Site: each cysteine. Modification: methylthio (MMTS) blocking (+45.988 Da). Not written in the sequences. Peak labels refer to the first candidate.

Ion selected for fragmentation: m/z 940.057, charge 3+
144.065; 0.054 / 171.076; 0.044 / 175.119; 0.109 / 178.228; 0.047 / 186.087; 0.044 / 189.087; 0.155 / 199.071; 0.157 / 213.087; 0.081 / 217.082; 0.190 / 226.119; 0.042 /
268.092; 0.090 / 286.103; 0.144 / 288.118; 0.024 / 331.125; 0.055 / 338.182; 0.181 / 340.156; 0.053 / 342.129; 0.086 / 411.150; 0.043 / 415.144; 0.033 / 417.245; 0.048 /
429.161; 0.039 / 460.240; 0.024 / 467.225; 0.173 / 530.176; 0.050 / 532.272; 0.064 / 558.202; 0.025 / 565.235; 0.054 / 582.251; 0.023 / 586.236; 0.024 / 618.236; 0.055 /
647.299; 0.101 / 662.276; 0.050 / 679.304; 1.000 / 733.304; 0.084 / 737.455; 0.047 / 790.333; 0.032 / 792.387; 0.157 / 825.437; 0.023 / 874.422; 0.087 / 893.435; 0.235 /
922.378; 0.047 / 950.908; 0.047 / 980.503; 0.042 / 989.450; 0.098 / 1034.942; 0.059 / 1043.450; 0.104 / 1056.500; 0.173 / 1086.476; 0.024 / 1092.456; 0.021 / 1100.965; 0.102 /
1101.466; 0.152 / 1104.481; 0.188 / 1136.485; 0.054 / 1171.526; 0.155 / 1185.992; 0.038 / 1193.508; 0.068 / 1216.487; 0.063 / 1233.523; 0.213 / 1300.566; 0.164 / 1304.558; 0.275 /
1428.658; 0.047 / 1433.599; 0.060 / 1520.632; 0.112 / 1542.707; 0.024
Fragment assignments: y1 = 175.119, y2 = 338.182, y3 = 467.225, y4 = 582.251, y5 = 679.304, y5^2 = 340.156, y6 = 792.387, y7 = 893.435, y8 = 1056.500, y9 = 1171.526, y10 = 1300.566, y11 = 1428.658, y12 = 1542.707, y15^2 = 950.908, y17^2 = 1043.450, y18^2 = 1100.965, y19^2 = 1136.485, y20^2 = 1193.508, b2 = 217.082, b6 = 618.236, y5-17 = 662.276, y17-17^2 = 1034.942, y18-17^2 = 1092.456, b2-18 = 199.071, b3-18 = 286.103, b4-18 = 415.144, b5-17 = 530.176, a2 = 189.087, int. NA = 186.087, int. PD = 213.087, int. SEN = 331.125, int. PDE = 342.129, y18^2 13C = 1101.466
Proposed peptides:
- DTSENADGQNDENKEDYTIPDEYR [99%]
Modified residues: none | Monoisotopic mass: 2817.1485 Da | Matched intensity: 66% | Cleavages seen: 18 of 23 | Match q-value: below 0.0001 | From protein: Matrin-3 (Matr3, Q8K310) | Residues: 756-779 | Precursor neutral mass: 2817.149 Da

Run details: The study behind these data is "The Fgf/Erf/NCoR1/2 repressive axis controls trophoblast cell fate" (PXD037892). Species: Mus musculus. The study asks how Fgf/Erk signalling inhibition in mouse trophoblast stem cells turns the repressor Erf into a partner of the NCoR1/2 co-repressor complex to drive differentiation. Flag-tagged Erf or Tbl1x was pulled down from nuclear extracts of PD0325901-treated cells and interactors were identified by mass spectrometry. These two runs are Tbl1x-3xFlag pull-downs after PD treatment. The sample: strain: TSGFP trophoblast stem cell line; material: trophoblast stem cells; genotype: Tbl1x-3xFlag overexpression; treatment: PD0325901; dose: 3 µM; extract: anti-FLAG co-immunoprecipitation of nuclear extract, on-bead digest; method: Orbitrap Fusion Lumos. The protease here was trypsin. Dissociation method: HCD.